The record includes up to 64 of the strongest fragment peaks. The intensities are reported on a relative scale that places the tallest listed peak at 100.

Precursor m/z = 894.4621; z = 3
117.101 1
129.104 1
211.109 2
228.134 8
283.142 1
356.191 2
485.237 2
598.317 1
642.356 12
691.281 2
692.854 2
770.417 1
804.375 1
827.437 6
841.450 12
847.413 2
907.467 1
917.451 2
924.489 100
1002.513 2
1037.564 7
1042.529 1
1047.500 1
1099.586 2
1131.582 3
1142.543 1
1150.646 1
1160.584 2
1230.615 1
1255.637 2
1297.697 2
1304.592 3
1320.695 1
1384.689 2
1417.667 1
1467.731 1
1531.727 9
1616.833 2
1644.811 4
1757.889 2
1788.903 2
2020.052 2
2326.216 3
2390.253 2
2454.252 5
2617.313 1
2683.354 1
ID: VQQELSRPGM[Oxidation]LEM[Oxidation]LLPGQPEAVAR, probability 98%
PTMs: oxidation on M10 and oxidation on M13; Precursor error: -1.2 ppm; Explained intensity: 89%; Cleavages seen: 14 of 23; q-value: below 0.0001
Marked peaks: 642.356 y6 | 770.417 y7 | 827.437 y8 | 924.489 y9 | 1037.564 y10 | 1150.646 y11 | 1297.697 y12 | 1042.529 y19^2+ | 2326.216 y21 | 2454.252 y22 | 228.134 b2 | 356.191 b3 | 485.237 b4 | 598.317 b5 | 841.450 b7 | 1142.543 b10 | 1255.637 b11 | 1384.689 b12 | 692.854 b12^2+ | 1531.727 b13 | 1644.811 b14 | 1757.889 b15 | 907.467 y9-17 | 2020.052 y19-64 | 2390.253 y22-64 | 211.109 b2-17 | 1320.695 b12-64 | 1467.731 b13-64 | 1160.584 b21-17^2+ | 283.142 internal-PGQ | 691.281 internal-PGM[Oxidation]LEM[Oxidation]

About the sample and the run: Organisms in this study: Homo sapiens and Trypanosoma cruzi cruzi. The study develops an affinity chromatography protocol to deplete glycoproteins, albumin and immunoglobulins from mucinous pseudomyxoma peritonei tumours so that their proteome can be measured. Soft and hard mucin samples from low- and high-grade tumours were compared with control appendix and normal colon tissue by SWATH label-free quantification. Enzyme: trypsin. The peptides were measured on TripleTOF 6600.